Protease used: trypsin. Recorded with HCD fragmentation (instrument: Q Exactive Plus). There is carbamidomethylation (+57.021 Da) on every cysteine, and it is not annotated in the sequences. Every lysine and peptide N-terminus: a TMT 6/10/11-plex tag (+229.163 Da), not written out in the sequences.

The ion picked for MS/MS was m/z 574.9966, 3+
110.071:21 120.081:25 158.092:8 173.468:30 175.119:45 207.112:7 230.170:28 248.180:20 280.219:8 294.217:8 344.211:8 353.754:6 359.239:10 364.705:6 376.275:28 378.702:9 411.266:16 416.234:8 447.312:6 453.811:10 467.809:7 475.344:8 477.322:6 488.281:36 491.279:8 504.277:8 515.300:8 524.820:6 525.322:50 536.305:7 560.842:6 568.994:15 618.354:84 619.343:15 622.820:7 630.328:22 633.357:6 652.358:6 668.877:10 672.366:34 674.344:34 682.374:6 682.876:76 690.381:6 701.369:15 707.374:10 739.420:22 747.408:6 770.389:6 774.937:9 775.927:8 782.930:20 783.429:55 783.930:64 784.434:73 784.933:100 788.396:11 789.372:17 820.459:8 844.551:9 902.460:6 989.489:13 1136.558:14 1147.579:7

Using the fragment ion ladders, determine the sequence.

Precursor: m/z 574.9966; charge: 3+; neutral mass: 1721.968 Da.

y-ion series, C-terminus onward, starting at 19.018 (water plus a proton):
y1 175.119: +156.101 = R
y3 359.239: +184.120 = a gap, perhaps A + L/I
y4 488.281: +129.042 = E
y? 674.344: +186.063 = a gap, perhaps W, or A + D, or E + G
y? 789.372: +115.028 = D
y? 902.460: +113.088 = L/I
y? 989.489: +87.029 = S
y? 1136.558: +147.069 = F
Gap between the last y ion and the whole peptide (MH+): 586.42 = K(+229.16) with the terminal +229.16

So far the sequence reads KFSLD[186.063 Da]E[184.120 Da]R, with masses in place of the unread parts. I and L are not distinguished.

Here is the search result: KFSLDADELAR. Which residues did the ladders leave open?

186.063 Da is AD, whose residues add up to 186.064.
184.120 Da is LA, whose residues add up to 184.121.
Calculated mass 1721.972 Da; observed 1721.968 Da.

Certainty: almost certain, 99%
Identified fragments: b7^2+ at 618.354, b8^2+ at 682.876, b5^2+ at 525.322, y1 at 175.119, y4 at 488.281, y6 at 674.344, cleaved tag at 230.170, imm(F) at 120.081, b9^2+ at 739.420, y7 at 789.372, b3^2+ at 411.266, precursor-H2O^3+ at 568.994, y10 at 1136.558, y9 at 989.489, y3 at 359.239, b10^2+ at 774.937, b1^2+ at 294.217, y1-NH3 at 158.092, b4^2+ at 467.809, y8 at 902.460, b6^2+ at 560.842